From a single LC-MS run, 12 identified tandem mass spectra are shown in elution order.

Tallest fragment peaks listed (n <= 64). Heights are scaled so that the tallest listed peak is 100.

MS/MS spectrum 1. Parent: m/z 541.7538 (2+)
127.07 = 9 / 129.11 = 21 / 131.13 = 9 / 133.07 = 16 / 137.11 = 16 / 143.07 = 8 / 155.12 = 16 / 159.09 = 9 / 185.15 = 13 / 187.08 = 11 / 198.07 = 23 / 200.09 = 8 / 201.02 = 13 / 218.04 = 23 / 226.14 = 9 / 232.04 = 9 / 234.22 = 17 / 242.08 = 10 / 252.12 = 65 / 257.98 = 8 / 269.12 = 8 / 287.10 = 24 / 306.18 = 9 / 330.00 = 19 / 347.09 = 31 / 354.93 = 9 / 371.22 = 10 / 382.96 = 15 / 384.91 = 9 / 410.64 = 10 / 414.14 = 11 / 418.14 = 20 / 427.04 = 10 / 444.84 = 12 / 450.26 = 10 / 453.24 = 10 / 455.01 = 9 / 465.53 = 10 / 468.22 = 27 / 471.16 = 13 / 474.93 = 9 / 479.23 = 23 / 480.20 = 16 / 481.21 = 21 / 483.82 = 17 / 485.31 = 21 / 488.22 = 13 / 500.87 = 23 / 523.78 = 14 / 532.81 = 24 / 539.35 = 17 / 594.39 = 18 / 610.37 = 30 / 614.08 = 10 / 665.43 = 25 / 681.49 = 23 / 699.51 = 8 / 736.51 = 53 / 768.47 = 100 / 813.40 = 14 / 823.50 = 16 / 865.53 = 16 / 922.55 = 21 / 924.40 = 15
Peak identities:
  155.12 y1
  252.12 y2
  481.21 y4
  594.39 y5
  665.43 y6
  736.51 y7
  865.53 y8
  922.55 y9
  218.04 b2
  347.09 b3
  418.14 b4
  137.11 y1-H2O
  234.22 y2-H2O
  200.09 b2-H2O
  471.16 b5-H2O
  813.40 b8-H2O
  133.07 a1
  532.81 p-H2O++
ID: C(+57.02)GEAALNDPK(+8.01)
Certainty: 0.99
Next best: none

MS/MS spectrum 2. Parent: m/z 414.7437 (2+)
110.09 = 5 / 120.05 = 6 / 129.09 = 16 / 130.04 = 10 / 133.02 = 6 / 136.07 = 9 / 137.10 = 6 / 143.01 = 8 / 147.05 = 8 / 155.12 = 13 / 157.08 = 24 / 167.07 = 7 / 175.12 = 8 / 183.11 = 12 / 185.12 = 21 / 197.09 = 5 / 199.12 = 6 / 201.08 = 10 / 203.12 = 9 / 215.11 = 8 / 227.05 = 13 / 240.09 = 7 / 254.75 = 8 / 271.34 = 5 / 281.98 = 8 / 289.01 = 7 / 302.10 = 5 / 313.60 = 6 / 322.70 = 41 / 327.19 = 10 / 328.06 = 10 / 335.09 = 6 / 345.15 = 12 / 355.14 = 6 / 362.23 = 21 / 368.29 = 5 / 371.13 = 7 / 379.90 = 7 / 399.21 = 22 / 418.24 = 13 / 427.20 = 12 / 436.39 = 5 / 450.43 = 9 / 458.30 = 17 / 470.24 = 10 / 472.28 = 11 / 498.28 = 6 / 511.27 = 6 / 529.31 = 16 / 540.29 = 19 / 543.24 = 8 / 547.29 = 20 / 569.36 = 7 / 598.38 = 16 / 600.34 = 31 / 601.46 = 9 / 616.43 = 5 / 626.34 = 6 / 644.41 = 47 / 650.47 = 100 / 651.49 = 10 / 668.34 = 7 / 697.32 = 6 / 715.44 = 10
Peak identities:
  644.41 y6
  322.70 y6++
  715.44 y7
  157.08 a2
  616.43 a7
  185.12 y1 or b2
  458.30 y4 or b5
ID: LASVSVSR(+10.01)
Certainty: 0.85
Next best: IAPETAVK 0.05
Another sequence also explains some of the peaks.

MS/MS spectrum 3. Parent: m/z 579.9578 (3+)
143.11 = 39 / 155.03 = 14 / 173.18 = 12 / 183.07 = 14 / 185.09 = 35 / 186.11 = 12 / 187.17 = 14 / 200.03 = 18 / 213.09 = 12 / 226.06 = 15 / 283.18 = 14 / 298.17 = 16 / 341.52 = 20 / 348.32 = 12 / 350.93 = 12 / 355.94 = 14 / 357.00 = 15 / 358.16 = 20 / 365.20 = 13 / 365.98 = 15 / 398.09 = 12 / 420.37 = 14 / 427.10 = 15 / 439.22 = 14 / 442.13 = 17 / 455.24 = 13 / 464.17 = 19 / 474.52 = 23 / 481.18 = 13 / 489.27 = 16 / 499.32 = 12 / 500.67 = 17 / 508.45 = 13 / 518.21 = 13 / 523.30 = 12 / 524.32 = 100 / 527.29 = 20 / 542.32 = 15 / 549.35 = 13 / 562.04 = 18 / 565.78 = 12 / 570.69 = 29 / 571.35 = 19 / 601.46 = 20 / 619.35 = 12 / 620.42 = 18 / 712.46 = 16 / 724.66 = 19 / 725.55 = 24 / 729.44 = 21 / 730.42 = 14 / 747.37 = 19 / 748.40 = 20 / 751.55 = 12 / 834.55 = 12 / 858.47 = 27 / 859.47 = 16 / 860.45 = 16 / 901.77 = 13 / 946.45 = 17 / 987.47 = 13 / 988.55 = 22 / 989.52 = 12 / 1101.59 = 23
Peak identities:
  155.03 y1
  427.10 y4
  524.32 y5
  751.55 y7
  348.32 b6++
  858.47 b7
  987.47 b8
  1101.59 b9
  620.42 y6-NH3
  859.47 b7 isotope
ID: K(+8.01)QAEETYENIPGQSK(+8.01)
Certainty: 0.99
Next best: none

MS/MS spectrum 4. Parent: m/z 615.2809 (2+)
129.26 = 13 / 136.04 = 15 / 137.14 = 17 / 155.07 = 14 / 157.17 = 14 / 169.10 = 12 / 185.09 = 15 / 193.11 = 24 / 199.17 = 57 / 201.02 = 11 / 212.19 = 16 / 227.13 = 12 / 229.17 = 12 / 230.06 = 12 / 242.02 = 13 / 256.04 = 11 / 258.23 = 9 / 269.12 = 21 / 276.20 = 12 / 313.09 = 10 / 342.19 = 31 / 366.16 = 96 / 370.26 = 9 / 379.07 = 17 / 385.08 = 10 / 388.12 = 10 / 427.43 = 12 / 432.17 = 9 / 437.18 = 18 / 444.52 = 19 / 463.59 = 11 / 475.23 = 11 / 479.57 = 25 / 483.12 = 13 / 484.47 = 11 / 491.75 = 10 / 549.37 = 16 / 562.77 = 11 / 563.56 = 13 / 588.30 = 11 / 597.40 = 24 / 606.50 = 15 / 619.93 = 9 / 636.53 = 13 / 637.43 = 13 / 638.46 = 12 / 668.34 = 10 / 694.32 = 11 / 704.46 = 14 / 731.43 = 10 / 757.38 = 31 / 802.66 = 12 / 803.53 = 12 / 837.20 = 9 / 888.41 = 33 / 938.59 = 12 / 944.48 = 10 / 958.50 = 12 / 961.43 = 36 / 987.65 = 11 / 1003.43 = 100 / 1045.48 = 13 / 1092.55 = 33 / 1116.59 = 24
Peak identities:
  155.07 y1
  212.19 y2
  269.12 y3
  366.16 y4
  437.18 y5
  597.40 y6
  757.38 y7
  888.41 y8
  1003.43 y9
  1116.59 y10
  227.13 b2
  342.19 b3
  961.43 b8
  137.14 y1-H2O
  199.17 a2
  606.50 p-H2O++
ID: ILDMC(+57.02)C(+57.02)APGGK(+8.01)
Certainty: 0.99
Next best: none

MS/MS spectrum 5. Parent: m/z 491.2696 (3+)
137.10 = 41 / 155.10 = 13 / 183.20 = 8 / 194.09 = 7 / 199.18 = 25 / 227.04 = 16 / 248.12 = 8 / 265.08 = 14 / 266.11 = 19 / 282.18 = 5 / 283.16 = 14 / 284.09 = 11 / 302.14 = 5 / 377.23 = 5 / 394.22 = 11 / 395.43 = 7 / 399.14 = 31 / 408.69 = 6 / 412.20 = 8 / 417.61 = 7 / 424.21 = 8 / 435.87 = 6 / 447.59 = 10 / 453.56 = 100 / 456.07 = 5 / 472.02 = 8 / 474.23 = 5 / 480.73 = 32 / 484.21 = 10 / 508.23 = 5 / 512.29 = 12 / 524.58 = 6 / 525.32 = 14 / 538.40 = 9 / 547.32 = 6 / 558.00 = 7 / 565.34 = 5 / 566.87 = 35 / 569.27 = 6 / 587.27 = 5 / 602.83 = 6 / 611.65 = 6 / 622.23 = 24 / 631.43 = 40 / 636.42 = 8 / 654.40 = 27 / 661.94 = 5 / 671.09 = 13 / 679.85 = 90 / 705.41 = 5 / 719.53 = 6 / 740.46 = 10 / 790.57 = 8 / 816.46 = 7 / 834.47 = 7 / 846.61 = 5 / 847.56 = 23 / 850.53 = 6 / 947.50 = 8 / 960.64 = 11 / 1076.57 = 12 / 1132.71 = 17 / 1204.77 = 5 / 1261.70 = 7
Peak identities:
  155.10 y1
  283.16 y2
  412.20 y3
  525.32 y4
  654.40 y5
  790.57 y6
  847.56 y7
  424.21 y7++
  960.64 y8
  480.73 y8++
  538.40 y9++
  1132.71 y10
  566.87 y10++
  1261.70 y11
  631.43 y11++
  679.85 y12++
  453.56 y12+++
  199.18 b4++
  512.29 b5
  947.50 b9
  474.23 b9++
  137.10 y1-H2O
  266.11 y2-NH3
  394.22 y3-H2O
  508.23 y4-NH3
  636.42 y5-H2O
  472.02 y8-H2O++
  558.00 y10-H2O++
  671.09 y12-H2O++
  183.20 a2
  484.21 a5
ID: LPEGDLGK(+8.01)EIEQK(+8.01)
Certainty: 0.99
Next best: none

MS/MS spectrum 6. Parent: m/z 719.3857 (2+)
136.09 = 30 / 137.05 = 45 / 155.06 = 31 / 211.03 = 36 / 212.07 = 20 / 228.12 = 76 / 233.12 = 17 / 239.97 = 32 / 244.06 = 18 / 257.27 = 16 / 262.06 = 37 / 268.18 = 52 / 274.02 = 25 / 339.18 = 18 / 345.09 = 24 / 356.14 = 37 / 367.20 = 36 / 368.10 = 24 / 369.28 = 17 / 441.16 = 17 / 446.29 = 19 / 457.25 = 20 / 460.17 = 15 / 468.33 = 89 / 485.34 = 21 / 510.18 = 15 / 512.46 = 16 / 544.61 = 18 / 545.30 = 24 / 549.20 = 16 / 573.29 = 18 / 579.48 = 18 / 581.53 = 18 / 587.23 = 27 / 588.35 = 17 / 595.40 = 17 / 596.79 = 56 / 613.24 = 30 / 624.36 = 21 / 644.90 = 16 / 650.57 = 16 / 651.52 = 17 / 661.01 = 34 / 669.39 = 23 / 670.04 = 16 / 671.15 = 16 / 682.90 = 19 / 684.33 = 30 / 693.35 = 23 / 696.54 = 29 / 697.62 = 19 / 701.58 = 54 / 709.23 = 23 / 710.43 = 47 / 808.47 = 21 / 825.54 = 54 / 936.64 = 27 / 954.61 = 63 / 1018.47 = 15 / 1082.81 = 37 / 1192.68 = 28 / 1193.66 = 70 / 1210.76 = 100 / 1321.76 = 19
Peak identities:
  155.06 y1
  268.18 y2
  367.20 y3
  468.33 y4
  581.53 y5
  825.54 y7
  954.61 y8
  1210.76 y10
  670.04 y11++
  228.12 b2
  356.14 b3
  613.24 b5
  137.05 y1-H2O
  808.47 y7-NH3
  211.03 b2-NH3
  339.18 b3-NH3
  595.40 b5-H2O
ID: VQQQEDEITVLK(+8.01)
Certainty: 0.99
Next best: none

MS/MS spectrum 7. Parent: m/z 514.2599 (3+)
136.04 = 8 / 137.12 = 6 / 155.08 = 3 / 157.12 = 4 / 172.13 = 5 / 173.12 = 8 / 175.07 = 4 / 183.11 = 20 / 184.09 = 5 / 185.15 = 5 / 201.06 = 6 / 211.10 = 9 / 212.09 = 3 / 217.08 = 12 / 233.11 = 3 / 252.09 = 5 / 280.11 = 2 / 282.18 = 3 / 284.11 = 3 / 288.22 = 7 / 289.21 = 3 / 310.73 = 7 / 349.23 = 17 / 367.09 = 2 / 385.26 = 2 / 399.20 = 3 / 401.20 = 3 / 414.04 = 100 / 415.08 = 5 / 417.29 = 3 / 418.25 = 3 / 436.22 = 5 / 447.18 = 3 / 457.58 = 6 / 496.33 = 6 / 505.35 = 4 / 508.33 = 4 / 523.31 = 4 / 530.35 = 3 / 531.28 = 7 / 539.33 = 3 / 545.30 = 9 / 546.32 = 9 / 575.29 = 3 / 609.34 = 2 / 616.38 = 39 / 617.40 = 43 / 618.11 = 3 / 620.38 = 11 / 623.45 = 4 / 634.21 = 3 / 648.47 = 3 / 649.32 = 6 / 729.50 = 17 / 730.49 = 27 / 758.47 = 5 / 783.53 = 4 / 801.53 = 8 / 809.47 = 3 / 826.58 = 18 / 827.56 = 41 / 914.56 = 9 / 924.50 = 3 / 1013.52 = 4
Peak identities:
  155.08 y1
  252.09 y2
  349.23 y3
  436.22 y4
  523.31 y5
  620.38 y6
  310.73 y6++
  783.53 y7
  1013.52 y9
  575.29 y10++
  758.47 b6
  505.35 y5-H2O
  217.08 a2
  136.04 imm Y
ID: MLFK(+8.01)DDYPSSPPK(+8.01)
Certainty: 0.90
Next best: none

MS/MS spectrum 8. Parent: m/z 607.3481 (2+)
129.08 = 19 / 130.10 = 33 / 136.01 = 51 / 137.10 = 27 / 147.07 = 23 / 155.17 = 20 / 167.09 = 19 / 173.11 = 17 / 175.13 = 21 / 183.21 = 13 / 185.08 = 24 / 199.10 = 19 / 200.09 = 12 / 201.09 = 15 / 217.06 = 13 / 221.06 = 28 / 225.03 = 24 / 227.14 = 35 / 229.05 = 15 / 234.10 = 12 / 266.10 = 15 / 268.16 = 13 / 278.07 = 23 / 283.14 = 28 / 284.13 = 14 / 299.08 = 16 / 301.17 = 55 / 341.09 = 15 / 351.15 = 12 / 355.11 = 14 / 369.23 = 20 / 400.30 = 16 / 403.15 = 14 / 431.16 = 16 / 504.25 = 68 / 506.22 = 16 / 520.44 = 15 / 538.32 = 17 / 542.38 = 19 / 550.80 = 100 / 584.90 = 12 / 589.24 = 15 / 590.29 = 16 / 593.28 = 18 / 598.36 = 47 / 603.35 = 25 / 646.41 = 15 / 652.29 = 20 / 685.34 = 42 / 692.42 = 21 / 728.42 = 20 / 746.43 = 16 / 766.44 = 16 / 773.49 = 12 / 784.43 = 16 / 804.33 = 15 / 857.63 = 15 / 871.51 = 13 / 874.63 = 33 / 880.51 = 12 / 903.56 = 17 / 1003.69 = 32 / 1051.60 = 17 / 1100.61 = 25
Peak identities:
  155.17 y1
  268.16 y2
  369.23 y3
  746.43 y6
  874.63 y7
  1003.69 y8
  1100.61 y9
  550.80 y9++
  183.21 a2
  598.36 p-H2O++
  136.01 imm Y
ID: IPEQTYITLK(+8.01)
Certainty: 0.99
Next best: none

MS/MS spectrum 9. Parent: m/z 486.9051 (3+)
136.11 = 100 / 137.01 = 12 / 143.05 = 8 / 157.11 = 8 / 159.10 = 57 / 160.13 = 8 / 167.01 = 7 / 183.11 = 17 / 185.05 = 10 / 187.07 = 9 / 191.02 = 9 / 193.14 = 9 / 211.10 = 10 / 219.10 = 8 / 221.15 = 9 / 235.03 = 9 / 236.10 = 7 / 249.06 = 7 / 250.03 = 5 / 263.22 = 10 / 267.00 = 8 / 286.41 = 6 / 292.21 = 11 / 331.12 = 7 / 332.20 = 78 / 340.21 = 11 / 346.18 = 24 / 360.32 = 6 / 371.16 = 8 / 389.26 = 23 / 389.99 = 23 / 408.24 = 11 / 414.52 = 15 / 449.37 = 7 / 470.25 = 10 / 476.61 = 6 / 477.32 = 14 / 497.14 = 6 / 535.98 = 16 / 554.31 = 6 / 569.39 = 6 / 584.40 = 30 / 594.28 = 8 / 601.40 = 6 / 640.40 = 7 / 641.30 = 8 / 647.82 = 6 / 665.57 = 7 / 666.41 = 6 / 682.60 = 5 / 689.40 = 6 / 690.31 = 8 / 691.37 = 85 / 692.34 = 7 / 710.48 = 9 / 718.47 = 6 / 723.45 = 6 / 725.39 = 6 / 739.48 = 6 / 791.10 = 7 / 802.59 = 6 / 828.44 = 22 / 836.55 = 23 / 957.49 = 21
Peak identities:
  185.05 y1
  332.20 y2
  594.28 y4
  691.37 y5
  346.18 y5++
  828.44 y6
  957.49 y7
  535.98 y8++
  584.40 y9++
  389.99 y9+++
  292.21 b3
  389.26 b4
  470.25 y7-H2O++
  371.16 b4-H2O
  136.11 imm Y
  692.34 y5 isotope
ID: AGYPLEHPFDFR(+10.01)
Certainty: 0.99
Next best: none

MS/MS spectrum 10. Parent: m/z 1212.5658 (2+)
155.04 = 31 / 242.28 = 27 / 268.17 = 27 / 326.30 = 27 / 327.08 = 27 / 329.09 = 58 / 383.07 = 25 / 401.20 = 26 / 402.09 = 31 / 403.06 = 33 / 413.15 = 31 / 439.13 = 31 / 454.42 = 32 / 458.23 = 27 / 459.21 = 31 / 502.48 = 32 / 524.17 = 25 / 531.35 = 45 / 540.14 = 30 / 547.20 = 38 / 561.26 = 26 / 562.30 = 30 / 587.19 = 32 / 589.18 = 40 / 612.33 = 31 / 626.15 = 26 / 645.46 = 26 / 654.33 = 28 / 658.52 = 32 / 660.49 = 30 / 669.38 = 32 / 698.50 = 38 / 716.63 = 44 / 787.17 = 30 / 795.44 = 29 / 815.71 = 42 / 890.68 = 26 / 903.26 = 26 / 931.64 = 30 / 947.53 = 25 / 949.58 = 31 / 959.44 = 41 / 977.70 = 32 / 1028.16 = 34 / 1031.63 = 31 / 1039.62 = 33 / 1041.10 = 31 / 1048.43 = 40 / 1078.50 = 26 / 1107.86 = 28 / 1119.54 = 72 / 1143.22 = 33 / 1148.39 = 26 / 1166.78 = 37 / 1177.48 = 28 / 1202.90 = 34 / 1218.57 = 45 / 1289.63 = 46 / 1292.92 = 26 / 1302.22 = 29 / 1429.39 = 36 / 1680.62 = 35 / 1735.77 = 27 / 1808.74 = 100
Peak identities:
  155.04 y1
  268.17 y2
  502.48 y4
  947.53 y8
  1048.43 y9
  1119.54 y10
  1218.57 y11
  1289.63 y12
  645.46 y12++
  1808.74 y17
  1039.62 y20++
  329.09 b3-H2O
ID: VSC(+57.02)LGVTDDGMAVATGSWDSFLK(+8.01)
Certainty: 0.99
Next best: none

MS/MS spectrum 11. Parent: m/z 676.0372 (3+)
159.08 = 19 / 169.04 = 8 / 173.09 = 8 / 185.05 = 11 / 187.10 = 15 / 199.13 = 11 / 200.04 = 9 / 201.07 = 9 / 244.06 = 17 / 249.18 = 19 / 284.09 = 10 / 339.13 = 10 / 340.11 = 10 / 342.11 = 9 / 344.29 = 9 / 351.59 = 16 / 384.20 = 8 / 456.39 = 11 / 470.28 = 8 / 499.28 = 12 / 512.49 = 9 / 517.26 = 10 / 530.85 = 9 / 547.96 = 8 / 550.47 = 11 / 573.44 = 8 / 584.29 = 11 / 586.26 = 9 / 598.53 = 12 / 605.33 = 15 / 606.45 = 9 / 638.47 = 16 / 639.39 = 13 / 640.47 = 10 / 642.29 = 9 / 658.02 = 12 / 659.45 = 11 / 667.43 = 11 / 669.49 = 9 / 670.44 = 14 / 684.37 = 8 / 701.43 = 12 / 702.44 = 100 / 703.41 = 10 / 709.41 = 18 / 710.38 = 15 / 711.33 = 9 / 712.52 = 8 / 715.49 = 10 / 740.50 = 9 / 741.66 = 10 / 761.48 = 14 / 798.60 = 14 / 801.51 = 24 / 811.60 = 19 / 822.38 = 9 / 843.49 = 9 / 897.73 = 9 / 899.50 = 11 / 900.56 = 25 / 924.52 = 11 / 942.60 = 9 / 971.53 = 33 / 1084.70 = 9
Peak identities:
  185.05 y1
  605.33 y5
  702.44 y6
  801.51 y7
  900.56 y8
  971.53 y9
  1084.70 y10
  187.10 b2
  244.06 b3
  669.49 b8
  942.60 b11
  684.37 y6-H2O
  924.52 b11-H2O
  159.08 a2
  703.41 y6 isotope
ID: DAGAGLLAAAMIAVVPGYISR(+10.01)
Certainty: 0.99
Next best: none

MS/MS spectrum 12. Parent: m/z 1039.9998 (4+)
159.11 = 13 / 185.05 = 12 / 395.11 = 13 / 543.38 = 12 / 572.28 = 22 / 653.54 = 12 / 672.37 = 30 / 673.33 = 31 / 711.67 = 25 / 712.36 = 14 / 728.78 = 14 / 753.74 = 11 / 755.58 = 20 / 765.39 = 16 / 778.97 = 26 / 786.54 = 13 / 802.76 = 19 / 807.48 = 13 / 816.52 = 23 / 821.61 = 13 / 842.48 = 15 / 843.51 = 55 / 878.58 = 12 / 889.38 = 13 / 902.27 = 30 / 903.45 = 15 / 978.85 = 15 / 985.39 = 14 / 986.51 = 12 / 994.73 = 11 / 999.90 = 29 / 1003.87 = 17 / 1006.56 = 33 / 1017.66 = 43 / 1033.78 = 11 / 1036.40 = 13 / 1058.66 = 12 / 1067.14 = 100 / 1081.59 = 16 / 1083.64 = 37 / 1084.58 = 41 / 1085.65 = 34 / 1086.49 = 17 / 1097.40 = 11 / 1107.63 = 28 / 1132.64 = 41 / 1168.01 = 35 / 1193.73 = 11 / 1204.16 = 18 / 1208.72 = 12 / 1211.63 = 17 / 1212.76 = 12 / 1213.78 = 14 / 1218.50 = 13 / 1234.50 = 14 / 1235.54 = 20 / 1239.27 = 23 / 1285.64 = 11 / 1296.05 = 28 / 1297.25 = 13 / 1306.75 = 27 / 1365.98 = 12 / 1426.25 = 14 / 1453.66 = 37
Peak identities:
  185.05 y1
  572.28 y5
  673.33 y6
  786.54 y7
  843.51 y8
  1006.56 y9
  1107.63 y10
  1235.54 y11
  1306.75 y12
  1453.66 y13
  395.11 b3
  753.74 b13++
  878.58 b15++
  1067.14 b18++
  1132.64 b19++
  755.58 b19+++
  1168.01 b20++
  1239.27 b22++
  1296.05 b23++
  902.27 b24+++
  1426.25 b25++
  1017.66 b17++ or b27+++
ID: C(+57.02)PHPLTFDVNNPLHLDYVMAAANLFAQTYGLTGSQDR(+10.01)
Certainty: 0.99
Next best: none

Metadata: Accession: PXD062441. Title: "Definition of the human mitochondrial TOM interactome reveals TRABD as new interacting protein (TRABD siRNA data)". Source organism: Homo sapiens. The sample: strain: HEK293 Flp-In T-REx; material: whole cell lysate; medium: SILAC DMEM high glucose with 10% dialyzed FBS; time: 72 h after siRNA transfection; silac mix: TRABD siRNA versus non-targeting siRNA. Digest: trypsin. Instrument: Orbitrap Ascend (fragmentation by HCD). The fragment scans are low resolution (about ±0.5 m/z).